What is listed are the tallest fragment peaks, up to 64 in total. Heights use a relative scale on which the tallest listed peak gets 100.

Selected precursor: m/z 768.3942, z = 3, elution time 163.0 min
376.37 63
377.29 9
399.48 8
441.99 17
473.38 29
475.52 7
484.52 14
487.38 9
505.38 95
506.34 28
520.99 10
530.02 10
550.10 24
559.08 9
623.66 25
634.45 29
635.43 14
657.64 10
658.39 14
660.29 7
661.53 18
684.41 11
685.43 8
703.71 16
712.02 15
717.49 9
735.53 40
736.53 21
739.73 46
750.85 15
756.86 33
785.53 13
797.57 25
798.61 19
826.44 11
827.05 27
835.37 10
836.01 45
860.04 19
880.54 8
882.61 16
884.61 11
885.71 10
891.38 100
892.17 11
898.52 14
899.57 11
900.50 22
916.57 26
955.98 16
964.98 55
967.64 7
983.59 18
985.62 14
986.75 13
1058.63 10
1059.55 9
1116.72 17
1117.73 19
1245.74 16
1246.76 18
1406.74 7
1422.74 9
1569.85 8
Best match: (+229.16)-VLQNLSTMEC(+57.02)YTEEK(+229.16)
Confidence: 99%
PTMs: a TMT 6/10/11-plex tag on the N-terminus, carbamidomethylation on C10 and a TMT 6/10/11-plex tag on K15 | Formula: C93[13C]8H165N21[15N]2O33S2 | Calculated mass: 2302.1591 Da | Share of listed intensity explained: 53% | Backbone bonds with an ion: 11 of 14 | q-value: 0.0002 | From protein: Kinesin-like protein KIF21B (KIF21B, O75037) | Protein positions: 688-702 | Taxon: Homo sapiens
What each peak is: 891.38 [b13-H2O++], 505.38 [y2], 376.37 [y1], 735.53 [y4], 634.45 [y3], 506.34 [y2 M+1], 623.66 [b9++], 797.57 [b5], 550.10 [b8-H2O++], 736.53 [y4 M+1], 1116.72 [b8], 1245.74 [b9], 703.71 [b10++], 635.43 [y3 M+1], 985.62 [b7], 484.52 [b7-H2O++], 898.52 [y5], 884.61 [b6], 826.44 [b12-H2O++], 684.41 [b4], 530.02 [y6++], 835.37 [b12++], 1058.63 [y6], 377.29 [y1 M+1], 717.49 [y4-H2O], 487.38 [y2-H2O], 559.08 [b8++], 399.48 [b5++], 880.54 [y5-H2O], 967.64 [b7-H2O], 660.29 [y8++]

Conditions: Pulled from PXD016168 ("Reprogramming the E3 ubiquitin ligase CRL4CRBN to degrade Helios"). The sample derives from Homo sapiens. The sample: run type: fraction series; strain: Jurkat; material: cells; health: T-cell acute lymphoblastic leukemia cell line; time: 4 hours; tmt channels: vehicle (DMSO) x3, ALV1 1 µM, ALV2 1 µM; fraction: 20. Proteins were subjected to digestion with trypsin. Mass spectrometer Orbitrap Fusion Lumos, fragmentation CID. Fragment masses are of low resolution, good to about 0.5 m/z.